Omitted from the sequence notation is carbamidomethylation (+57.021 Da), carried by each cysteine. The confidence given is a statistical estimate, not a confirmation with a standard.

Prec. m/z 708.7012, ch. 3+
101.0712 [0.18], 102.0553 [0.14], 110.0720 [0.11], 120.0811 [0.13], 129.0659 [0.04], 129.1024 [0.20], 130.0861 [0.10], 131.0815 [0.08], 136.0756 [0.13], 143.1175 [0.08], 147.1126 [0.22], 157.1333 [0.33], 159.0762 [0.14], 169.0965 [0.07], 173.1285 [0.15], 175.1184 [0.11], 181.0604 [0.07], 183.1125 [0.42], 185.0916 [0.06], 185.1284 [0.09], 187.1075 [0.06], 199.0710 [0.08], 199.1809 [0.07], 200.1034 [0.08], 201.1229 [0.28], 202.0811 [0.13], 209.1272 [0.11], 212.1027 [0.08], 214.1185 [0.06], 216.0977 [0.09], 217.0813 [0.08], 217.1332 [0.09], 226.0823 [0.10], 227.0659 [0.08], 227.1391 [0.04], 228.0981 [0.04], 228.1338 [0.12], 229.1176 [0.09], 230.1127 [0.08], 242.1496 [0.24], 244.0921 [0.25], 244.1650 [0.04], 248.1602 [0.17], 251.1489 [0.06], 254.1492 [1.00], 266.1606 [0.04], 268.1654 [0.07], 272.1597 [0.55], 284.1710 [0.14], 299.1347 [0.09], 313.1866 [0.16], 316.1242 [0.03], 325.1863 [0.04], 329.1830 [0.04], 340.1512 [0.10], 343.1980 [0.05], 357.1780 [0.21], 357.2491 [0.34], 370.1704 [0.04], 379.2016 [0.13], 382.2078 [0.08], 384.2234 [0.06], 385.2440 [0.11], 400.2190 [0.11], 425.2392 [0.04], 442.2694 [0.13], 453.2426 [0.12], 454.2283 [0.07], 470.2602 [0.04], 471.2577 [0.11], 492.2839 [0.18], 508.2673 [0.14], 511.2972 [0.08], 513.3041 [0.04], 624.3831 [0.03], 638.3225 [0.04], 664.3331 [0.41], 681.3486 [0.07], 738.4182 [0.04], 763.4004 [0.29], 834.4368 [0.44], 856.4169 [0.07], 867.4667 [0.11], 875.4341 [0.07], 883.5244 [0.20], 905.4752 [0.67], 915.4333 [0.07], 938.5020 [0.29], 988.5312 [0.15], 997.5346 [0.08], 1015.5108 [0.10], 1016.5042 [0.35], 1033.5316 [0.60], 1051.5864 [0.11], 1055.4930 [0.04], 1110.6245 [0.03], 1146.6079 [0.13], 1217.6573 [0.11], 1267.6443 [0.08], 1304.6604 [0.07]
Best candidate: QDLLSAASASEIAENLNLHK (secure)
Molecular formula: C90H150N26O33
Monoisotopic mass: 2123.0859 Da
Precursor mass error: -1.9 ppm
Intensity explained: 20%
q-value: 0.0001
Protein match: ADP-ribosylation factor-like protein 3 (TRIADDRAFT_60721, B3S972)
Neutral mass: 2123.082 Da
What each peak is: a1 101.07 | imm E 102.06 | imm H 110.07 | y1-H2O 129.10 | y1-NH3 130.09 | y1 147.11 | a2 216.10 | b2-H2O 226.08 | b2-NH3 227.07 | b2 244.09 | y2-H2O 266.16 | y2 284.17 | a3 329.18 | b3-NH3 340.15 | b3 357.18 | b4 470.26 | y4 511.30 | y5 624.38 | b7-H2O 681.35 | y6 738.42 | y7 867.47 | y8 938.50 | y9 1051.59 | b11-H2O 1055.49
Probable co-eluting peptide: ISAIQAAVGDLMTK, charge 2, m/z 709.39; its peaks: b2 201.12 | y2 248.16 | b3 272.16 | y3 379.20 | b4 385.24 | y4 492.28 | b5 513.30 | y6 664.33 | y7 763.40 | y8 834.44 | y9 905.48 | y10 1033.53 | y12 1217.66

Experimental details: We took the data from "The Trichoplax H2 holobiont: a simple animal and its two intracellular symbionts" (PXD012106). The sample comes from Trichoplax sp. H2. Digestion: trypsin. MS instrument: Q Exactive | fragmentation: HCD.